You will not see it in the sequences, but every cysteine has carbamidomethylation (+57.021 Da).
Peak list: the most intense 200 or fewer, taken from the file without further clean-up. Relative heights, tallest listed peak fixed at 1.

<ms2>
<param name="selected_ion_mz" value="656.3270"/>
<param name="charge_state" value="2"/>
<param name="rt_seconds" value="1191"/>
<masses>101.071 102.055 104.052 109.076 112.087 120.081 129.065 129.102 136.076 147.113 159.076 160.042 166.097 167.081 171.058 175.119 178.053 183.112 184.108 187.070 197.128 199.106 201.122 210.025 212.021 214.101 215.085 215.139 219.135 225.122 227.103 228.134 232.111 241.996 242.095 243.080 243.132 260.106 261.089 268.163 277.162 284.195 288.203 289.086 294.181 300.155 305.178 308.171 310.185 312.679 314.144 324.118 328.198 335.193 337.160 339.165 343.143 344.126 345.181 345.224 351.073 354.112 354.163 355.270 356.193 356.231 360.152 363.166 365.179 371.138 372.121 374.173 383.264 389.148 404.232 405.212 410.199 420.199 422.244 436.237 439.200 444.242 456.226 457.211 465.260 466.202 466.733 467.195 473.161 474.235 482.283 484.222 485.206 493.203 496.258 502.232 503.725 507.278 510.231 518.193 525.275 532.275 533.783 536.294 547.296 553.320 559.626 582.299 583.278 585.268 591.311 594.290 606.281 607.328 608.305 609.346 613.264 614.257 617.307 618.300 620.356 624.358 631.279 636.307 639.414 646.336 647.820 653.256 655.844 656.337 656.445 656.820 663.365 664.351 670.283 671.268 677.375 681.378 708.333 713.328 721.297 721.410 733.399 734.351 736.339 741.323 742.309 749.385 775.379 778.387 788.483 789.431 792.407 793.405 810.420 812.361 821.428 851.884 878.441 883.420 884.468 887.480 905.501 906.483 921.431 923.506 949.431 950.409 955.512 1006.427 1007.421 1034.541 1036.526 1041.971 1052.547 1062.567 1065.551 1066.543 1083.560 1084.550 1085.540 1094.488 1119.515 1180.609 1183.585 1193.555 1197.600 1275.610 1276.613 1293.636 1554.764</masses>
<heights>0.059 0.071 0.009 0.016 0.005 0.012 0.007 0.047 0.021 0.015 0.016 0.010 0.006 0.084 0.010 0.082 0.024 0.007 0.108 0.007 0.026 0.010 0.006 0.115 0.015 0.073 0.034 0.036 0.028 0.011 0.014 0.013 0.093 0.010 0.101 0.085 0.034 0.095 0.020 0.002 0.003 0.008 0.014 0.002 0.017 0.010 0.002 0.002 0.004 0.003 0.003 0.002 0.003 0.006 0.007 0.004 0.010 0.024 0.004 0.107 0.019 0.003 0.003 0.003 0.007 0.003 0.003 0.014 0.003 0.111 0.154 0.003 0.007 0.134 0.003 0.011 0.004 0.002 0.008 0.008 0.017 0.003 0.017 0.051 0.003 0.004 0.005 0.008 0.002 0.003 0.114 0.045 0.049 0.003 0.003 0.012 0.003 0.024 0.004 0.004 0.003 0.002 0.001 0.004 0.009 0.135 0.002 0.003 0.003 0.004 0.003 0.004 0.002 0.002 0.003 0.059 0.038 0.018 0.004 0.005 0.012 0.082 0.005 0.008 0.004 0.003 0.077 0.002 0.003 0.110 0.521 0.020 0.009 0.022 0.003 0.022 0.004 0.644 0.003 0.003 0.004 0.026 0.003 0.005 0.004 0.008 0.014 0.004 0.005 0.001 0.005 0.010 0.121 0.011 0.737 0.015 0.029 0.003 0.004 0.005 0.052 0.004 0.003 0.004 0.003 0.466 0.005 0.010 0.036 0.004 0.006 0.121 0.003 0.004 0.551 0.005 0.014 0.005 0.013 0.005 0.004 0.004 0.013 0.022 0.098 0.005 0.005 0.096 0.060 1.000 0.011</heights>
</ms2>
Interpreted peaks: y8 (810.420) | y7 (681.378) | y10 (1052.547) | y9 (923.506) | b3-NH3 (372.121) | y5 (553.320) | b3 (389.148) | y10-H2O (1034.541) | y8-H2O (792.407) | y4 (482.283) | b3-H2O (371.138) | y3 (345.224) | b2-H2O (242.095) | y11 (1183.585) | b2 (260.106) | a2 (232.111) | b2-NH3 (243.080) | y1 (175.119) | y6 (624.358) | parent-NH3(2+) (647.820) | imm E (102.055) | a1 (101.071) | b4-NH3 (485.206) | b9(2+) (484.222) | b5-H2O (613.264) | internal EI-CO (215.139) | internal EI (243.132) | y7-NH3 (664.351) | b6-NH3 (671.268) | internal ME (261.089) | internal EG-CO (159.076) | b8-H2O (812.361) | b7-NH3 (742.309) | y2 (288.203) | b11-H2O (1119.515) | b4 (502.232) | y8-H2O+i (793.405) | internal EI-H2O (225.122) | b9-NH3 (950.409) | internal IEG (300.155) | imm M (104.052) | b7-H2O (741.323) | internal GAAH (337.160) | internal GA (129.065) | internal EG (187.070) | b10-NH3 (1007.421) | b5 (631.279) | imm R-NH3 (112.087) | y9-NH3 (906.483) | y5-NH3 (536.294) | b10-H2O(2+) (503.725) | b6-H2O (670.283) | a4 (474.235) | y4-NH3 (465.260) | y6(2+) (312.679) | internal MEI (374.173) | y9-H2O (905.501) | y3-NH3 (328.198) | y6-NH3 (607.328) | internal HGL (308.171)
Top hit: QMEIEGAAHGLR (99%)
Mods: none | Formula: C54H90N18O18S | Backbone bonds with an ion: 11 of 11 | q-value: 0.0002 | Protein: HAM1-like N-terminal domain-containing protein (ACA1_113500, L8H497) | Residues: 526-537 | Precursor neutral mass: 1310.639 Da | Order taken from the database: none
Apparently also in the isolation window: INQAYTIATSTK [z=2] - y1 (147.113) | b2 (228.134) | y3 (335.193) | b3 (356.193) | y4 (436.237) | y5 (507.278) | y6 (620.356) | y7 (721.410) | y8 (884.468) | y9 (955.512) | y10 (1083.560)

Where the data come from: The analysed material came from Acanthamoeba castellanii str. Neff. Recorded for this sample: strain: Neff; material: purified mature cyst walls. Digestion: trypsin.